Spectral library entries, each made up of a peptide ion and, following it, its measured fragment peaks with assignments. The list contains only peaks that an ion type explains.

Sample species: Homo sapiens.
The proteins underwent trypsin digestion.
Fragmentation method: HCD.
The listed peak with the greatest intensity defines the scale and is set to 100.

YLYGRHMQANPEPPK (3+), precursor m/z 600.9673
(110.071 8) immonium H,
(129.102 8) y1-H2O,
(136.076 100) immonium Y,
(147.114 11) y1,
(227.103 7) PE internal,
(244.166 30) y2,
(249.160 54) a2,
(277.155 14) b2,
(324.157 8) PEP internal,
(341.218 92) y3,
(525.254 13) b8^2+,
(567.312 8) y5,
(617.792 44) b10^2+,
(730.835 12) b12^2+,
(754.369 7) y13-NH3^2+,
(762.873 61) y13^2+,
(790.406 7) b6,
(819.418 21) y14^2+
Confidence in the match: near certain